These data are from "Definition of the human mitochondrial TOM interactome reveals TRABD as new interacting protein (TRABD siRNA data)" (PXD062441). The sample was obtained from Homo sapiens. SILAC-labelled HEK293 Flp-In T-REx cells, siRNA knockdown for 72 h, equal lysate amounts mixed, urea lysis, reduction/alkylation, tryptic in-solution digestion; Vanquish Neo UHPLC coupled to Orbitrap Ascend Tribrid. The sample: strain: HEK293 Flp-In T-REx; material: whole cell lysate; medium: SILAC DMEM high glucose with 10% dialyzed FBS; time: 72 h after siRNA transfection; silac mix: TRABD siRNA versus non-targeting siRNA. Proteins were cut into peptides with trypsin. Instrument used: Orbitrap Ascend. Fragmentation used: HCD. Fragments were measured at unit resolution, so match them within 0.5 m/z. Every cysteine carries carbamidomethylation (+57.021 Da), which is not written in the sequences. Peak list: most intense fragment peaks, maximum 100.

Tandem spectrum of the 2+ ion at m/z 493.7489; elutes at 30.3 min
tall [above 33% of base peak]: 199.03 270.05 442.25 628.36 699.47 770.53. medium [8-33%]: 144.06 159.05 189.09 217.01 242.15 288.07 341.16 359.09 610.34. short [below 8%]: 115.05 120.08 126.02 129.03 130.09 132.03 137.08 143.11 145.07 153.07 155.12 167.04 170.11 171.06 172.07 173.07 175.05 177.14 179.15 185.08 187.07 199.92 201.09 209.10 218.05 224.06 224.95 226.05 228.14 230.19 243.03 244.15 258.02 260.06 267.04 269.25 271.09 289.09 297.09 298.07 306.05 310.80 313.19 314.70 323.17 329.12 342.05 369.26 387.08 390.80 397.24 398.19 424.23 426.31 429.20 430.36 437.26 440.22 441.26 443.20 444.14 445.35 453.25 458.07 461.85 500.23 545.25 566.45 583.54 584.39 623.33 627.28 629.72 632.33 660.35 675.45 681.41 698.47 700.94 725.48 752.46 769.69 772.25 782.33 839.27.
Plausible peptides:
1. DTAAWTVGR[+10.0083] (prob. 99%)
Modifications: a heavy SILAC label on R9; Theoretical neutral mass: 985.4857 Da; Precursor error: -2.4 ppm; Matched intensity: 75%; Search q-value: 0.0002; Species: Homo sapiens
Assignments: 159.05 imm. W; 167.04 y1-18; 185.08 y1; 189.09 a2; 199.03 b2-18; 217.01 b2; 224.06 y2-18; 242.15 y2; 270.05 b3-18; 288.07 b3; 323.17 y3-18; 341.16 y3; 359.09 b4; 424.23 y4-18; 442.25 y4; 443.20 y4 13C; 610.34 y5-18; 628.36 y5; 681.41 y6-18; 699.47 y6; 752.46 y7-18; 770.53 y7